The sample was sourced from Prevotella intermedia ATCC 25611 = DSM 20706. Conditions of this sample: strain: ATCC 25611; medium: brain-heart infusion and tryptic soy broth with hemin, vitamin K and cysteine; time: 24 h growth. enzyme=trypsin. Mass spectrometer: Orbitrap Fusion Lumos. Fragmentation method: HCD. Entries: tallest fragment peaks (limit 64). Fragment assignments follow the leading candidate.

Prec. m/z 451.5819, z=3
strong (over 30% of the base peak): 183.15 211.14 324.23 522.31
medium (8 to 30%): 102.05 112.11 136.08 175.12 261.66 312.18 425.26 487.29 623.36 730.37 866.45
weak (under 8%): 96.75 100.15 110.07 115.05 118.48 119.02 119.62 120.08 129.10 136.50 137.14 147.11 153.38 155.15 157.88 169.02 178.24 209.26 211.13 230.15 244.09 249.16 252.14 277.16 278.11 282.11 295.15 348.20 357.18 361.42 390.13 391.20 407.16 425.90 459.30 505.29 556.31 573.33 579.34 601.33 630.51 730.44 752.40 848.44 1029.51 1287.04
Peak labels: y1+ +R (175.12), y2+ +H (312.18), y3+ +L (425.26), y4+ +P (522.31), y4++ (261.66), y5+ +T (623.36), y6+ +E (752.40), y7+ +N (866.45), y8+ +Y (1029.51), b2+ +[Delta:H(2)C(2)]-IA (211.14), b3+ +L (324.23), b4+ +Y (487.29), b5+ +N (601.33), b6+ +E (730.37), y2-NH3+ (295.15), y4-NH3+ (505.29), y7-H2O+ (848.44), a1+ (112.11), a2+ (183.15), a4+ (459.30), internal NE (244.09), internal LY-CO (249.16), internal LY (277.16), internal YN (278.11), internal PLH (348.20), internal LYN (391.20), internal YNE (407.16), immonium E (102.05), immonium H (110.07), immonium Y (136.08)
Proposed peptide: [Delta:H(2)C(2)]-IALYNETPLHR, 0.90
Error: -0.7 ppm
Explained intensity: 86%
Backbone bonds with an ion: 9 of 10
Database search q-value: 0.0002
Measured neutral mass: 1351.724 Da
Stretches of unproven order: I1-A2